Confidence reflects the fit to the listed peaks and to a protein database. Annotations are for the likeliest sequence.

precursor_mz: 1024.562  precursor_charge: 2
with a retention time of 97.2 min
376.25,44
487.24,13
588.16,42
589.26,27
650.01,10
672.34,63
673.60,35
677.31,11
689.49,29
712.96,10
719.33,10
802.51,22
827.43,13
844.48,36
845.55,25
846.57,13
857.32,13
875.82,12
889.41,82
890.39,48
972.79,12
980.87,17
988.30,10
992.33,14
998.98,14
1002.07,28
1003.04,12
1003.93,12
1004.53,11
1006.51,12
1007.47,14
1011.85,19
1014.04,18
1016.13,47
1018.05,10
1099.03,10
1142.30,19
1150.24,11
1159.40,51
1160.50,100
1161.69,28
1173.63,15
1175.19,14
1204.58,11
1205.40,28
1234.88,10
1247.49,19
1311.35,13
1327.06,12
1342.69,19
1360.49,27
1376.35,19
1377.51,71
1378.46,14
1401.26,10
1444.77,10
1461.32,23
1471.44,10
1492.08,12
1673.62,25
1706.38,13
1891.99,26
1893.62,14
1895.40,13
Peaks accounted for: 376.25 [y1], 588.16 [y3], 672.34 [b4], 689.49 [y4], 802.51 [y5], 844.48 [b6], 845.55 [b6 iso1], 889.41 [y6], 890.39 [y6 iso1], 1004.53 [y7], 1159.40 [b9], 1204.58 [y9]
Interpretation: (tmt)-LTLDGDTVDSITPDK(tmt)
Reliability: 0.99
Alternative assignments: none in contention
Theoretical neutral mass: 2047.1091 Da
Matched intensity: 32%
Bonds covered: 8 of 14
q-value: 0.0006
Precursor neutral mass: 2047.109 Da

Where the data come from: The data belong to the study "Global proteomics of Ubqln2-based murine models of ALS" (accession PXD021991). The study covers Homo sapiens and Mus musculus. Experimental condition: material: hippocampus; tmt channels: Ubqln2 knockout and wild type littermates mixed; method: TMT10-plex SPS-MS3, Orbitrap Fusion; fraction: 2. The protease used was trypsin. Fragmentation method: CID. Expect fragment mass errors of up to 0.5 m/z.